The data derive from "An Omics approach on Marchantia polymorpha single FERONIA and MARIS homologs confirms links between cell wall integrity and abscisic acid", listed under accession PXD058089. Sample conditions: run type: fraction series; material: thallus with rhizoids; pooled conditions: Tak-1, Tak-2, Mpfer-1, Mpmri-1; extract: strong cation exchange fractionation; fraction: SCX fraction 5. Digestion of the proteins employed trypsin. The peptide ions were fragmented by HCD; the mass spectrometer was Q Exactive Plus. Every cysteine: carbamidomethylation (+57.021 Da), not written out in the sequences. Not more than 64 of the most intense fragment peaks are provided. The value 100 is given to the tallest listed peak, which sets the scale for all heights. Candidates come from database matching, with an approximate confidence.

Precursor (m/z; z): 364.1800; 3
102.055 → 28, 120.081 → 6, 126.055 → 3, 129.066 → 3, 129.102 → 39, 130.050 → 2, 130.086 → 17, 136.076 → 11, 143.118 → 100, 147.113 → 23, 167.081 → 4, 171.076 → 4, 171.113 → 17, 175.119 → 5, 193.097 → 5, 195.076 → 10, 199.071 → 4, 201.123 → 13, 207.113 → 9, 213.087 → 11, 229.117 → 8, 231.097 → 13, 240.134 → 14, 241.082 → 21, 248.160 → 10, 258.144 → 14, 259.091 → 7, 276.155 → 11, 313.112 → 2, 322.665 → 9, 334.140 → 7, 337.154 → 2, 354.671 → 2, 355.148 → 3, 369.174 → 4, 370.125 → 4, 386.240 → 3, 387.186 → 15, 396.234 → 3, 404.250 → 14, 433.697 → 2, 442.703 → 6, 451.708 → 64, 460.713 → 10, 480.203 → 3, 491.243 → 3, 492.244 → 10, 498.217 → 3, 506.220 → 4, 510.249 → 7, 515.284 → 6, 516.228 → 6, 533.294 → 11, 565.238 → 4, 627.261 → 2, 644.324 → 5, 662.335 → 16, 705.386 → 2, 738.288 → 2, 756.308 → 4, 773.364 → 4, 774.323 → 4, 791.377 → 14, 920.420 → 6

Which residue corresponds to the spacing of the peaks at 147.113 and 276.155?
Here the gap is 129.042, a match for glutamate (E) with its residue mass of 129.043.

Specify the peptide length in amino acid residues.
A total of 9 residues.

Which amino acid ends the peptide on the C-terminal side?
Lysine, written K.

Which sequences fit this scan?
{"AVEEEEKEK": 0.99}

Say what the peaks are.
E immonium at 102.055 | y1-18 at 129.102 | y1-17 at 130.086 | a2 at 143.118 | y1 at 147.113 | b2 at 171.113 | VE-28 internal at 201.123 | VE internal at 229.117 | EE-28 internal at 231.097 | EE-18 internal at 241.082 | y2-18 at 258.144 | EE internal at 259.091 | y2 at 276.155 | y5-18^2 at 322.665 | y3-18 at 386.240 | y6-18^2 at 387.186 | y3 at 404.250 | y7-18^2 at 451.708 | y7^2 at 460.713 | y8^2 at 510.249 | y4-18 at 515.284 | EEEK internal at 516.228 | y4 at 533.294 | y5-18 at 644.324 | y5 at 662.335 | y6-18 at 773.364 | y6 at 791.377 | y7 at 920.420

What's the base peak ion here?
m/z 143.118 is due to a2, that is, the first 2 residues (AV), charge 1+, minus CO.

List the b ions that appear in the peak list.
b2.